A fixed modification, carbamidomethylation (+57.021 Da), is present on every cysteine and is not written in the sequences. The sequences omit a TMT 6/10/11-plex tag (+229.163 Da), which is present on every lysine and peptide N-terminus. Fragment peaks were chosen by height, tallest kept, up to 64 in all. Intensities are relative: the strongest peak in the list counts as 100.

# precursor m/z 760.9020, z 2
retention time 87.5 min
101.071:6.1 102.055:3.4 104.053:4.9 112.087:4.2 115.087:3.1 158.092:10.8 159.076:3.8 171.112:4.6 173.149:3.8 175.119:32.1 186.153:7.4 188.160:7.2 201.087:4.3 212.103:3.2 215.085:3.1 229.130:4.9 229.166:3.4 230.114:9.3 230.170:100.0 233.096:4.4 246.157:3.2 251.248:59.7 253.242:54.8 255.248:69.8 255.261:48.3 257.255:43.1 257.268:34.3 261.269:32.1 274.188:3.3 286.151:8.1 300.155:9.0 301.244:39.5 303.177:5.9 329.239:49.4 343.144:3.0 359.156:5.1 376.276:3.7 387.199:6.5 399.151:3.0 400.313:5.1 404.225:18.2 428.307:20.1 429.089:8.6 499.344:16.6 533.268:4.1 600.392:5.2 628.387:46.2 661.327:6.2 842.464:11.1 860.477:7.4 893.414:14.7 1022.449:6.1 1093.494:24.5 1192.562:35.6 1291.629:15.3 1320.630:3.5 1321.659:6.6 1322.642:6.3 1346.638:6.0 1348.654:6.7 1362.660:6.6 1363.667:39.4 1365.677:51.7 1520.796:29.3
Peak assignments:
- 175.119: y1+ +R
- 246.157: y2+ +A
- 303.177: y3+ +G
- 404.225: y4+ +T
- 533.268: y5+ +E
- 661.327: y6+ +Q
- 893.414: y8+ +MT
- 1022.449: y9+ +E
- 1093.494: y10+ +A
- 1192.562: y11+ +V
- 329.239: b1+ +V
- 428.307: b2+ +V
- 499.344: b3+ +A
- 628.387: b4+ +E
- 860.477: b6+ +MT
- 158.092: y1-NH3+
- 229.130: y2-NH3+
- 286.151: y3-NH3+
- 387.199: y4-NH3+
- 842.464: b6-H2O+
- 301.244: a1+
- 400.313: a2+
- 600.392: a4+
- 1520.796: prec+
- 212.103: internal TGA-H2O
- 230.114: internal TGA
- 300.155: internal VAE
- 359.156: internal TQE
- 101.071: imm Q
- 102.055: imm E
- 104.053: imm M
- 112.087: imm R-NH3
- 230.170: tag ion
Possible identities:
1. VVAEMTQETGAR - high
Modifications: only the fixed ones | Monoisotopic mass: 1519.7867 Da | Precursor error: +1.8 ppm | Intensity explained: 50% | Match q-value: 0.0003 | Protein's organism: Cyprinodon variegatus | Precursor neutral mass: 1519.789 Da | Residues whose order the peaks leave open: M5-T6

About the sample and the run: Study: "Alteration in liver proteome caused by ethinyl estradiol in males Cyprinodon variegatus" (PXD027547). The material is from Cyprinodon variegatus. Digestion enzyme: trypsin. Measurements were performed with LTQ Orbitrap Elite as the instrument.